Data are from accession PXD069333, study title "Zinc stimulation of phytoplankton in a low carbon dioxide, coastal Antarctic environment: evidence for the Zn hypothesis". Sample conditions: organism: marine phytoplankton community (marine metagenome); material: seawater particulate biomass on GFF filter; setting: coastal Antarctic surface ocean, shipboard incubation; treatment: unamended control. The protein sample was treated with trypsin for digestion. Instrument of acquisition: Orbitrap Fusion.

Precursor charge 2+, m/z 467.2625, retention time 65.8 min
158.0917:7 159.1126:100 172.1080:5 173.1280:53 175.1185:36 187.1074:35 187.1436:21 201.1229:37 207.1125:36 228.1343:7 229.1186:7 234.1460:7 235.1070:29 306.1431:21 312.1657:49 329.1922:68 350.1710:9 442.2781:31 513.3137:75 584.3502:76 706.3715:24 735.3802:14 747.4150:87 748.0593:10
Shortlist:
#1 SVYAAIPGR (0.99)
Cleavages seen: 6 of 8
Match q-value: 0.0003
Annotation:
158.09  y1-NH3
159.11  a2
175.12  y1
187.11  b2
207.11  internal-YA-CO
235.11  internal-YA
306.14  internal-YAA
312.17  y3-NH3
329.19  y3
350.17  b3
442.28  y4
513.31  y5
584.35  y6
747.42  y7